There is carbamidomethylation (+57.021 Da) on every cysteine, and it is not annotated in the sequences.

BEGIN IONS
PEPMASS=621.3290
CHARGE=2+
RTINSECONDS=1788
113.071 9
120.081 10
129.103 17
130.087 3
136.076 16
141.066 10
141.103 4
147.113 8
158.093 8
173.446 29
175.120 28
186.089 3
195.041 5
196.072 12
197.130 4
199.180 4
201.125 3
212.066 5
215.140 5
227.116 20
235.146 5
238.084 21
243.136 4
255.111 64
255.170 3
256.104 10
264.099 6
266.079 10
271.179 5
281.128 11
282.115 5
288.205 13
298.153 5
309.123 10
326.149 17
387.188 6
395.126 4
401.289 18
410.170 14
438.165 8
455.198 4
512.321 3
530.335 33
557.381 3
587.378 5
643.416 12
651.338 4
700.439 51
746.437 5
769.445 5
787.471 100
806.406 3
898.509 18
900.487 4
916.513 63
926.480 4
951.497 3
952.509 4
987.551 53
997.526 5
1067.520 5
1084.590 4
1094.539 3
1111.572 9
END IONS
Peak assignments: 113.071 = a1; 141.066 = b1; 158.093 = y1-NH3; 175.120 = y1; 186.089 = NA internal; 215.140 = IE-CO internal; 227.116 = a2; 238.084 = b2-NH3; 243.136 = IE internal; 255.111 = b2; 271.179 = y2-NH3; 288.205 = y2; 298.153 = a3; 309.123 = b3-NH3; 326.149 = b3; 387.188 = ESGI internal; 401.289 = y3; 438.165 = b4-NH3; 512.321 = y4-H2O; 530.335 = y4; 643.416 = y5; 700.439 = y6; 787.471 = y7; 898.509 = y8-H2O; 916.513 = y8; 987.551 = y9
Peptide: [+26.0157]-NNAESGIELLR
Match probability: 80%
Close rivals: another sequence or form (20%)

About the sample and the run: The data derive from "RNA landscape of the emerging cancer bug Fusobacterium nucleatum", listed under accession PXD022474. The origin of the sample is Fusobacterium nucleatum subsp. nucleatum ATCC 23726. Sample conditions: strain: ATCC 23726. Digested with trypsin. Instrument = Orbitrap Fusion; fragmentation = HCD.